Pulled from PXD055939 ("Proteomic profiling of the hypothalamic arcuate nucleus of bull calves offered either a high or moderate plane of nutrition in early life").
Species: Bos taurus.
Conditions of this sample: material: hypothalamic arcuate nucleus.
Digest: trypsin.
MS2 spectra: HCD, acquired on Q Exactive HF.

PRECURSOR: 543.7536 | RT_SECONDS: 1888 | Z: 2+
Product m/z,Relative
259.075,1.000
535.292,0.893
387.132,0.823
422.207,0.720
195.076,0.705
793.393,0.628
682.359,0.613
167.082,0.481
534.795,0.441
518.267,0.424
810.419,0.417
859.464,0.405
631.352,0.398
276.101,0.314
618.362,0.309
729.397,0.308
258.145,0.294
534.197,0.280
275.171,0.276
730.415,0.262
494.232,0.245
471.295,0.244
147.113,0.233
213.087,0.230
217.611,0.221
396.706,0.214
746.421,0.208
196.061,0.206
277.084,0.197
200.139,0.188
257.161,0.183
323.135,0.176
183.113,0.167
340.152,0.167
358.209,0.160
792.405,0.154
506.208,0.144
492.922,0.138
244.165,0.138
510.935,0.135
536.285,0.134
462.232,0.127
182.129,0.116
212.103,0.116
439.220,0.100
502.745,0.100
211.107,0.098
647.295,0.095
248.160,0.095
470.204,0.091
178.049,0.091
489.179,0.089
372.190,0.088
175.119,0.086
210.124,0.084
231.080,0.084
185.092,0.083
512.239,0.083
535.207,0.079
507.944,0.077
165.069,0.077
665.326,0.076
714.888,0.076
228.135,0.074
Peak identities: 147.113 [y1 +K]; 275.171 [y2 +Q]; 422.207 [y3 +M[Oxidation]]; 535.292 [y4 +L]; 682.359 [y5 +F]; 810.419 [y6 +Q]; 277.084 [b2 +EM[Oxidation]]; 257.161 [y2-H2O]; 258.145 [y2-NH3]; 358.209 [y3-CH4SO]; 471.295 [y4-CH4SO]; 518.267 [y4-NH3]; 618.362 [y5-CH4SO]; 746.421 [y6-CH4SO]; 793.393 [y6-NH3]; 213.087 [b2-CH4SO]; 259.075 [b2-H2O]; 387.132 [b3-H2O]; 534.197 [b4-H2O]; 276.101 [M[Oxidation]Q internal]
Peptide: EM[Oxidation]QFLM[Oxidation]QK
Certainty: 99%
Mods: oxidation on M2 and oxidation on M6 | Elemental formula: C46H75N11O15S2 | Precursor error: +3.8 ppm | Bond coverage: 6 of 7 | Organism: Bos taurus | Order taken from the database: E1-M2